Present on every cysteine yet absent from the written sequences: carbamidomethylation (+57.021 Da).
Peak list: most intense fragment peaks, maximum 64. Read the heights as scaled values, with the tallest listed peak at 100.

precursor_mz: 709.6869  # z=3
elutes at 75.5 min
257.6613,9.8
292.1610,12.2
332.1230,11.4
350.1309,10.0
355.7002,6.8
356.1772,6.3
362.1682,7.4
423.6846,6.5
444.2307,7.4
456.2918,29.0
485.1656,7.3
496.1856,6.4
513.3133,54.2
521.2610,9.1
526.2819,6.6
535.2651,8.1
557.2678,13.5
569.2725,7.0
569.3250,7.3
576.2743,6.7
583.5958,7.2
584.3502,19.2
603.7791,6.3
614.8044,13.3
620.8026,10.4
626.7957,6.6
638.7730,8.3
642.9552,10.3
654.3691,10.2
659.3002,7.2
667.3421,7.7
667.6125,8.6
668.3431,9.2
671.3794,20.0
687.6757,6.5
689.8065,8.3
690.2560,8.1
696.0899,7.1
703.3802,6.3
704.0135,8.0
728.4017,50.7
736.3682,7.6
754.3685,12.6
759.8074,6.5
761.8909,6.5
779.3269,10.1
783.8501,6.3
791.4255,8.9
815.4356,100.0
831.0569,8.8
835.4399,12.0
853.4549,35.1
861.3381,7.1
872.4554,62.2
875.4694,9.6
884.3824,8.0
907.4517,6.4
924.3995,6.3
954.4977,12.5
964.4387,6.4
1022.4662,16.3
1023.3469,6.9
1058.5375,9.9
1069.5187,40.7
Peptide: YKLDFSVTDWGSGSAGPALR
Assignment confidence: confident
Also possible: none found
Elemental formula: C96H143N25O30
Cleavages seen: 13 of 19
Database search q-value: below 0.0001
Interpreted peaks:
b2	292.1610
DFS-H2O internal	332.1230
DFS internal	350.1309
y8-H2O^2+	355.7002
y4	456.2918
y5	513.3133
y11-NH3^2+	521.2610
b9^2+	535.2651
y6	584.3502
b5	667.3421
y7	671.3794
parent-NH3^3+	704.0135
y8	728.4017
b6-H2O	736.3682
b6	754.3685
y9	815.4356
b7-H2O	835.4399
b7	853.4549
y10	872.4554
b8	954.4977
y11	1058.5375
b9	1069.5187

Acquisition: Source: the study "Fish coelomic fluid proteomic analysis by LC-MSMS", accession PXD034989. Digestion enzyme: trypsin. Note that the instrument was timsTOF Pro.